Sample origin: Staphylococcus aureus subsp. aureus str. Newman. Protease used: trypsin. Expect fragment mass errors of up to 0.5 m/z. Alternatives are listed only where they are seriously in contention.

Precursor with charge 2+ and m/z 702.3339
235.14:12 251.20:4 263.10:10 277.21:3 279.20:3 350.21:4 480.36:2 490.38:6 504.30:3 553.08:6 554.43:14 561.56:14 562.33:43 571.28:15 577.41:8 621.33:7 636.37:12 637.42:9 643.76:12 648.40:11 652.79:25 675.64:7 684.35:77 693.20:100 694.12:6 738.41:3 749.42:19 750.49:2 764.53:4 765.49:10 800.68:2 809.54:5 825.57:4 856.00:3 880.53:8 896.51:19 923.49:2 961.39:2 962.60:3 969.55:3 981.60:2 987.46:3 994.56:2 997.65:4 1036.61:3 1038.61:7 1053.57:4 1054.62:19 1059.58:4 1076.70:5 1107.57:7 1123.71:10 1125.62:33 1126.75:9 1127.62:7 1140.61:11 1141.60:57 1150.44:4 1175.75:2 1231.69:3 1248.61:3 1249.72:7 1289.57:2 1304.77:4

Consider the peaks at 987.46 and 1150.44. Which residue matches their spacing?
The residue matching the gap of 162.98 is tyrosine (Y), residue mass 163.06.

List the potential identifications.
VYSGTM(ox)TSGSYVK(+8) (prob. 0.99)

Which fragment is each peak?
mz,ion
235.14,a2
263.10,b2
350.21,b3
480.36,a5
504.30,y4
561.56,y5
562.33,y11-H2O 2+
571.28,y11 2+
643.76,y12-H2O 2+
648.40,y6
652.79,y12 2+
693.20,precursor-H2O 2+
738.41,b7-H2O
749.42,y7
750.49,y7 isotope
896.51,y8
969.55,b10-H2O
987.46,b10
997.65,y9
1036.61,y10-H2O
1054.62,y10
1141.60,y11
1150.44,b11
1231.69,b12-H2O
1249.72,b12
1304.77,y12